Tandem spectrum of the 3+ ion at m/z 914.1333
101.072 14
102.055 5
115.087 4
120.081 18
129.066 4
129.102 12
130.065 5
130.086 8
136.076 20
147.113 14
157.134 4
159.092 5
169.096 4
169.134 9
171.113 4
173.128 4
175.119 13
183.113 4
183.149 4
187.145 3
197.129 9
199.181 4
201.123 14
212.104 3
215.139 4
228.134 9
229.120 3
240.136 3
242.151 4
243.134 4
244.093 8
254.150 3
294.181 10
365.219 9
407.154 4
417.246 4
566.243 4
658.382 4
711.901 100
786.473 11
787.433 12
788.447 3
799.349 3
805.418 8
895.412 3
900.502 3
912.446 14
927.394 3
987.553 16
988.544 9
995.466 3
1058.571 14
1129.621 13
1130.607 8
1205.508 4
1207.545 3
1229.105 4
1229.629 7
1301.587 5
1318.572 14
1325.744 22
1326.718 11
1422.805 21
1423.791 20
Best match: YDQPGNSSLENLPPVAASIEQLLER (0.99)
Precursor mass error: +2.4 ppm; Intensity explained: 64%; Backbone bonds with an ion: 12 of 24; From protein: Protein AF-10 (MLLT10, P55197); Residues: 698-722; Protein's organism: Homo sapiens; Neutral mass: 2739.378 Da; Order taken from the database: Y1-Q3, P4-N11, P14-V15, Q21-L22, L23-E24
Annotated peaks: 101.072 immonium Q; 102.055 immonium E; 136.076 immonium Y; 169.134 internal PV-CO; 171.113 internal VA; 173.128 internal SL-CO; 175.119 y1; 183.113 internal SL-H2O; 197.129 internal PV; 201.123 internal SL; 215.139 internal LE-CO; 228.134 internal NL; 242.151 internal QL; 243.134 internal LE; 244.093 internal DQ; 294.181 internal PPV; 365.219 internal PPVA; 407.154 b3; 417.246 y3; 658.382 y5; 711.901 y13^2; 787.433 y6; 900.502 y7; 987.553 y8; 1058.571 y9; 1129.621 y10; 1205.508 b11; 1301.587 b12-NH3; 1318.572 b12; 1325.744 y12; 1422.805 y13

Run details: The sample material stems from Homo sapiens. Sample details: material: cell line; strain: A2780CP70. Enzyme used for proteolysis: trypsin. Fragmentation used: HCD.